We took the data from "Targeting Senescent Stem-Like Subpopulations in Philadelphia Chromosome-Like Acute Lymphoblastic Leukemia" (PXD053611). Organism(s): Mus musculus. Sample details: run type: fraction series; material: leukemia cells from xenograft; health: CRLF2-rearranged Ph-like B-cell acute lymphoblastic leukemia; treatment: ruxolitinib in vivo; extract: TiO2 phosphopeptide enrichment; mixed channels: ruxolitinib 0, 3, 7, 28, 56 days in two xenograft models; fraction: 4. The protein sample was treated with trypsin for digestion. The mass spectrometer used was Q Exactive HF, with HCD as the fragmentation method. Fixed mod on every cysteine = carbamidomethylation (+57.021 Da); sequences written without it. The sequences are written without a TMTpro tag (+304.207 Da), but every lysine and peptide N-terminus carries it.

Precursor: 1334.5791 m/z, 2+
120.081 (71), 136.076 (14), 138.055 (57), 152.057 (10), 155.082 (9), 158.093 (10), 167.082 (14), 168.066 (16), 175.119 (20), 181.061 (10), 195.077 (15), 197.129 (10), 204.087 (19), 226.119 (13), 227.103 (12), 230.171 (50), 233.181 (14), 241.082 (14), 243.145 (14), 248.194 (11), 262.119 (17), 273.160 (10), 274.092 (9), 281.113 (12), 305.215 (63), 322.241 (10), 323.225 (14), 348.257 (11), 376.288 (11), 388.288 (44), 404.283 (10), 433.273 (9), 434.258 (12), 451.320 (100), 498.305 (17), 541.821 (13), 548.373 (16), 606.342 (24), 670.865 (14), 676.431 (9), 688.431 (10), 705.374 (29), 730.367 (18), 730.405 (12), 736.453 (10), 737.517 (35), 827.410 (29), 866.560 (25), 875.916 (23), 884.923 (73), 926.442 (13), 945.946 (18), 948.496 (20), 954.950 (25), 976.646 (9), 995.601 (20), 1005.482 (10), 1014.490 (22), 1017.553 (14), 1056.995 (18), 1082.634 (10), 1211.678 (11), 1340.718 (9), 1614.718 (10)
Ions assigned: 120.081 immonium F, 262.119 internal GFG, 281.113 y2+, 305.215 whole tag, 737.517 b1+, 827.410 b9-H3PO4++, 866.560 b2+, 884.923 b10-H3PO4++, 995.601 b3+, 1082.634 b4+, 1211.678 b5+, 1340.718 b6+
Proposed peptide: KEESEES(+79.97)EDDM(+15.99)GFGLFD [99%]
PTMs: phosphorylation on S7 and oxidation on M11; Molecular formula: C98[13C]14H169N20[15N]4O46PS; Precursor error: +0.2 ppm; Bond coverage: 7 of 16; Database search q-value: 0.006; Taxon: Mus musculus; Precursor neutral mass: 2667.144 Da; Order taken from the database: S7-L15, F16-D17